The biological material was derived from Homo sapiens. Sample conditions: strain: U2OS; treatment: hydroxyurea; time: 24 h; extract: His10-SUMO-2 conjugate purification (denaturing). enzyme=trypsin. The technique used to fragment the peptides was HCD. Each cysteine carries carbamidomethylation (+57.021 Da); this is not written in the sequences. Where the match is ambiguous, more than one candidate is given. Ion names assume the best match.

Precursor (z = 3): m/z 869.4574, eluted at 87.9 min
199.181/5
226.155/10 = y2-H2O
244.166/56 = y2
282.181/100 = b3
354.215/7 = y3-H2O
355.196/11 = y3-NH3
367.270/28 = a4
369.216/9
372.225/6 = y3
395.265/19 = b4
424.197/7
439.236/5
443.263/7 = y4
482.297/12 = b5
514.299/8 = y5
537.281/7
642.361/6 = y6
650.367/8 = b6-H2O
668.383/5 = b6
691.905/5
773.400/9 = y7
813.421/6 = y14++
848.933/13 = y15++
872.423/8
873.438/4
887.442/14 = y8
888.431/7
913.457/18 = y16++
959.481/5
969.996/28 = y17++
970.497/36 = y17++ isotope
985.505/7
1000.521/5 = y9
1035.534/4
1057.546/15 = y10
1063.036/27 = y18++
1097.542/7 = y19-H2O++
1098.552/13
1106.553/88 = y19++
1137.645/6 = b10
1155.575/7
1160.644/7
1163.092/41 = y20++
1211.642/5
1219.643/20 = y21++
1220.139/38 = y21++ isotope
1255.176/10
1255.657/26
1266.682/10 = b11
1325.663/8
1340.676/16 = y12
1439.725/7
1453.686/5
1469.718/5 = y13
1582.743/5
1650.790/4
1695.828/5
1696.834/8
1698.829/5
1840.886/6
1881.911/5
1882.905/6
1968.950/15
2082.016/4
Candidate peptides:
- PALISWLEAREPWGLNMQAAQPK 99%
Mods: none
Error: +1.1 ppm
Share of listed intensity explained: 75%
Bond coverage: 19 of 22
Protein match: Zinc finger protein 445 (ZNF445, P59923)
Position in protein: 280-302